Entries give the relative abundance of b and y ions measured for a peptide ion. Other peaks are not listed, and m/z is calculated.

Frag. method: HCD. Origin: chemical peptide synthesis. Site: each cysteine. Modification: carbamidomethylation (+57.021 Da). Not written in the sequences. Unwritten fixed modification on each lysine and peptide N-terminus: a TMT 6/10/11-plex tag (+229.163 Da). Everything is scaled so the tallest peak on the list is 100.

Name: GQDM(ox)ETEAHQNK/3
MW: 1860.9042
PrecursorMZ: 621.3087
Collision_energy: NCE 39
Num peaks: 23
287.192 6 b1
309.692 2 y3^2
376.276 34 y1
378.222 55 y4^2
413.740 13 y5^2
415.250 12 b2
478.262 3 y6^2
490.319 93 y2
528.785 6 y7^2
530.277 53 b3
593.307 2 y8^2
618.377 100 y3
622.774 3 b9^2
666.824 1 y9^2
677.313 9 b4
686.804 2 b10^2
755.436 25 y4
806.355 11 b5
907.403 4 b6
955.516 4 y6
1036.445 11 b7
1056.564 2 y7
1107.483 11 b8

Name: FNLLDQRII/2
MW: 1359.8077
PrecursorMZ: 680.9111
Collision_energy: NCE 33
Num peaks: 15
245.186 2 y2
377.239 7 b1
401.287 2 y3
491.282 5 b2
529.346 100 y4
558.822 23 b7^2
604.366 8 b3
615.364 7 b8^2
644.373 2 y5
717.450 9 b4
757.457 2 y6
832.477 69 b5
870.541 2 y7
960.535 2 b6
984.584 4 y8

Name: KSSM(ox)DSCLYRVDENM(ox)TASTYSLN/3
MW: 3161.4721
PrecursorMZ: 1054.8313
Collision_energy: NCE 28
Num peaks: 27
133.061 81 y1
246.145 77 y2
294.218 4 b1^2
333.177 42 y3
496.240 35 y4
512.281 100 b5^2
587.428 12 b1
597.288 19 y5
635.812 12 b7^2
684.320 19 y6
692.354 15 b8^2
755.357 4 y7
773.886 12 b9^2
851.936 15 b10^2
856.405 85 y8
890.396 42 y15^2
901.471 27 b11^2
958.984 77 b12^2
1023.505 50 b13^2
1080.527 27 b14^2
1154.045 31 b15^2
1204.568 35 b16^2
1240.087 85 b17^2
1270.617 12 b7
1283.603 50 b18^2
1334.127 50 b19^2
1459.175 23 b21^2

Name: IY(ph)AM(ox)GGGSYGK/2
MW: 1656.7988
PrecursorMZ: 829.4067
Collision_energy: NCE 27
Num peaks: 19
343.254 100 b1
376.276 41 y1
433.297 67 y2
586.284 40 b2
596.361 40 y3
657.321 38 b3
683.393 22 y4
740.414 24 y5
804.356 34 b4
854.457 77 y7
861.378 12 b5
918.399 11 b6
975.421 12 b7
1001.492 14 y8
1062.453 9 b8
1072.529 21 y9
1225.516 12 b9
1282.538 16 b10
1315.559 33 y10

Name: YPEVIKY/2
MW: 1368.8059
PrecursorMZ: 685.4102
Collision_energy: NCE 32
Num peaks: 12
393.234 49 b1
489.297 2 y6^2
490.286 1 b2
539.339 17 y2
594.873 13 b6^2
619.329 9 b3
652.423 12 y3
718.397 10 b4
751.492 11 y4
831.481 9 b5
880.534 4 y5
977.587 100 y6